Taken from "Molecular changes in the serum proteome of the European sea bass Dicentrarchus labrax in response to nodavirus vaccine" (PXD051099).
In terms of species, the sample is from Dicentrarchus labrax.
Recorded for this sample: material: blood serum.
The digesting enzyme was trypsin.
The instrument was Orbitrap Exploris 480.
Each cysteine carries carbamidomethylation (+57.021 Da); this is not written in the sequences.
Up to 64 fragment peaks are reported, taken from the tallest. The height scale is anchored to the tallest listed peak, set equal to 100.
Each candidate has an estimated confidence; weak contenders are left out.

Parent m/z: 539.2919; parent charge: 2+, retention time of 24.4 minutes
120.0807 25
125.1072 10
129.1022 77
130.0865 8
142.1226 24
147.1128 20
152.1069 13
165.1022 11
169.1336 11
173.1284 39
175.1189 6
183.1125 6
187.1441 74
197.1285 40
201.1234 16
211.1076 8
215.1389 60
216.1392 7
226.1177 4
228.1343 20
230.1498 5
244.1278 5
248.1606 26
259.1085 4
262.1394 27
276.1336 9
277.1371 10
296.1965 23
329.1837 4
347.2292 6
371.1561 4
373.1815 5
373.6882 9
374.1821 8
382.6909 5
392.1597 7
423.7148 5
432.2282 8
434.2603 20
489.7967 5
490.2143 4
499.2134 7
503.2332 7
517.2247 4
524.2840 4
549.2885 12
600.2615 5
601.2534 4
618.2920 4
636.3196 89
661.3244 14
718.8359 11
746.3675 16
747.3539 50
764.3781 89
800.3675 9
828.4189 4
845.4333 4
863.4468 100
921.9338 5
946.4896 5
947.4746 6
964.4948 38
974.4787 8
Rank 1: LTVQSDSVTK (99%)
Formula: C45H80N12O18
Theoretical neutral mass: 1076.5714 Da
Precursor error: -2.0 ppm
Protein: Vitellogenin domain-containing protein (pum2, A0A8C4GTF6)
Residues: 1495-1504
Precursor neutral mass: 1076.569 Da
Residues whose order the peaks leave open: none
Assignments: y8 at 863.4468, y7 at 764.3781, y6 at 636.3196, y1-H2O at 129.1022, a2 at 187.1441, b2 at 215.1389, y7-NH3 at 747.3539, b2-H2O at 197.1285, int. TV-CO at 173.1284, y9 at 964.4948, y2 at 248.1606, b3-H2O at 296.1965, y1 at 147.1128, int. VQ at 228.1343, y4 at 434.2603, int. TV at 201.1234, y7-H2O at 746.3675, y5 at 549.2885, y7-H2O(2+) at 373.6882, y1-NH3 at 130.0865, y7-NH3(2+) at 374.1821, y8(2+) at 432.2282, y3 at 347.2292, y9-NH3 at 947.4746, int. TV-H2O at 183.1125, y7(2+) at 382.6909, y9-H2O at 946.4896, y8-NH3(2+) at 423.7148, y2-H2O at 230.1498, int. TVQ at 329.1837, y8-H2O at 845.4333